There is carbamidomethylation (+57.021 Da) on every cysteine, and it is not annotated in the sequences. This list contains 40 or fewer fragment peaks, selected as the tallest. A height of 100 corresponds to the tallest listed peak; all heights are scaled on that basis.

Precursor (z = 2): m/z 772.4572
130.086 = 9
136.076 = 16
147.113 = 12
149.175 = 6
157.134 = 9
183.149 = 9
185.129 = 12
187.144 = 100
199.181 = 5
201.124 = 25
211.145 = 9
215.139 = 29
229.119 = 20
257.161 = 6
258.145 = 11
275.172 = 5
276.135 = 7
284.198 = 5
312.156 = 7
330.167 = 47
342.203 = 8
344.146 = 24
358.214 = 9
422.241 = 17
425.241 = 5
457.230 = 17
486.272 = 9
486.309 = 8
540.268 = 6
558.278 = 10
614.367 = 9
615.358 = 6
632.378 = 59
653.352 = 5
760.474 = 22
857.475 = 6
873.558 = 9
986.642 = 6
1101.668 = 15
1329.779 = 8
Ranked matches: {"TIDIDLIKPIFQK": "99%"}
PTMs: none | Chemical formula: C73H122N16O20 | Monoisotopic mass: 1542.9021 Da | Error: -1.5 ppm | Bond coverage: 10 of 12
Peak identities: y1-NH3 130.086, y1 147.113, int. PI-CO 183.149, a2 187.144, int. ID-CO 201.124, int. PI 211.145, b2 215.139, int. ID 229.119, y2-H2O 257.161, y2-NH3 258.145, y2 275.172, int. FQ 276.135, b3-H2O 312.156, b3 330.167, int. IDI 342.203, int. DID 344.146, int. PIF 358.214, y3 422.241, b4-H2O 425.241, int. IDID 457.230, int. PIFQ 486.272, int. KPIF 486.309, b5-H2O 540.268, b5 558.278, y5-NH3 615.358, y5 632.378, b6-H2O 653.352, y6 760.474, y7 873.558, y8 986.642, y9 1101.668, y11 1329.779

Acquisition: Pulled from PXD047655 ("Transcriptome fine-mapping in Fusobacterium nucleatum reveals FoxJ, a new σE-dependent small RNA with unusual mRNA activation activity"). This sample is of Fusobacterium nucleatum subsp. nucleatum ATCC 23726 origin. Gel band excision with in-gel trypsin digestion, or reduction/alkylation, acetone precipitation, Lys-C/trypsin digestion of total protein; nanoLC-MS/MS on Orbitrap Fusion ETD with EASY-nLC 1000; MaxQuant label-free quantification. The sample was digested using trypsin. Which instrument and fragmentation? Orbitrap Fusion and HCD.